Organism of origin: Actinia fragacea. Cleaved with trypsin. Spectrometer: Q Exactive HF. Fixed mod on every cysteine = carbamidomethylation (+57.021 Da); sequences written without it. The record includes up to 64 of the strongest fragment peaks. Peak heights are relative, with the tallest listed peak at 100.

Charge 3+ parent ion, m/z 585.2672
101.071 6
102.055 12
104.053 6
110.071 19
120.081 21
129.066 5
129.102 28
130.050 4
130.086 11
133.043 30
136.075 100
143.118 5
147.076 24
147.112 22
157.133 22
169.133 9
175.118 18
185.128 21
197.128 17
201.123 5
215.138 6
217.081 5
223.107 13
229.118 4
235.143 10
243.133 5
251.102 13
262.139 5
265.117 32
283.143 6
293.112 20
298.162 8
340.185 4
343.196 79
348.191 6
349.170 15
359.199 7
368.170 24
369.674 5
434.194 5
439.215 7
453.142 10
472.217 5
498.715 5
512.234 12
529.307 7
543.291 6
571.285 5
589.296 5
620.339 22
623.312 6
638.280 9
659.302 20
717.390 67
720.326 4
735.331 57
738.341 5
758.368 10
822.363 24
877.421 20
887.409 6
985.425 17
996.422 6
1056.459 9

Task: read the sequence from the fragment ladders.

Neutral mass 1752.780 Da (precursor m/z 585.2672, 3+).

y series from the C-terminal end, starting value H2O + H+ (19.018):
y1 147.112: +128.094 = K
y2 262.139: +115.027 = D
y3 349.170: +87.031 = S
y4 512.234: +163.064 = Y
y5 659.302: +147.068 = F
y6 758.368: +99.066 = V
y7 887.409: +129.041 = E
Remaining mass between the last y ion and MH+: 866.38 = an unassigned stretch

b-ion ladder, read starting at the N-terminus, from a single proton (1.007):
b ion 623.312: +622.305 = an unassigned stretch
b ion 738.341: +115.029 = D
b ion 996.422: +258.081 = tentatively E + E

Joining the ladders at b 738.341 and y 887.409: 129.04 = E

That gives (622.305 Da)DEEVFYSDK; these steps do not settle the rest.

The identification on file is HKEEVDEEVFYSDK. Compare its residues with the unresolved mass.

HKEEV accounts for the 622.305 gap (calc. 622.307).
Whole peptide: calculated 1752.784 Da, measured 1752.780.

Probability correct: 99%
Peaks accounted for: imm(E) = 102.055 | imm(H) = 110.071 | imm(F) = 120.081 | y(1)-H2O = 129.102 | y(1)-NH3 = 130.086 | imm(Y) = 136.075 | y(1) = 147.112 | y(2) = 262.139 | y(3) = 349.170 | b(6)^2 = 369.674 | b(7)^2 = 434.194 | b(8)^2 = 498.715 | y(4) = 512.234 | b(5) = 623.312 | y(5) = 659.302 | b(6)-H2O = 720.326 | b(6) = 738.341 | y(6) = 758.368 | y(7) = 887.409 | b(8) = 996.422